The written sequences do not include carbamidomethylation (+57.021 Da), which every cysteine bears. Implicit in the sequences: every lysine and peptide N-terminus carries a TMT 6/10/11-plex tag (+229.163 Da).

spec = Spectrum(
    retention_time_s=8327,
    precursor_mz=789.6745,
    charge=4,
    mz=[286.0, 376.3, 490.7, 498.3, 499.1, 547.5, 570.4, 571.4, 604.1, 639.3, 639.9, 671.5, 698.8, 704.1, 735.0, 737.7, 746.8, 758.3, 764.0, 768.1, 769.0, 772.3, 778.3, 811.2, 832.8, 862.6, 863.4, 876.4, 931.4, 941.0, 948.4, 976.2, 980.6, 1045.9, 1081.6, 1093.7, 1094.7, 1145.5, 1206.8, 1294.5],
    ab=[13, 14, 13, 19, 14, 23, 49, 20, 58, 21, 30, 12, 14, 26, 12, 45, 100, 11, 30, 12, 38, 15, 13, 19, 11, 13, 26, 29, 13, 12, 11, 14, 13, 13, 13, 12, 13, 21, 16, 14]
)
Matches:
* IGTNMYALLAEEEPQEAAPVQTPPK (90%)
PTMs: only the fixed ones | Chemical formula: C135[13C]8H229N31[15N]2O44S | Theoretical neutral mass: 3154.6626 Da | Mass error: +2.0 ppm | Explained intensity: 54% | Backbone bonds with an ion: 11 of 24 | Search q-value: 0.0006 | Species: Paratrimastix pyriformis | Observed mass: 3154.669 Da | Residues the ladder does not order: I1-A7, A10-E11, P14-A17, P19-Q21
Marked peaks:
mz,ion
286.0,y3^2
376.3,y1
498.3,y7^2
547.5,b8^2
570.4,y3
571.4,y3 M+1
604.1,b9^2
671.5,y4
704.1,b11^2
737.7,y12-H2O^2
746.8,y12^2
811.2,y13^2
832.8,b13^2
980.6,b7
1045.9,b17^2
1093.7,b8
1206.8,b9

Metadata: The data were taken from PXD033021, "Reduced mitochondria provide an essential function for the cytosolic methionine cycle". The sample under study is from Paratrimastix pyriformis. Digestion enzyme: trypsin. Instrument used: Orbitrap Fusion. Fragmentation used: CID. MS2 resolution: low (0.5 m/z tolerance).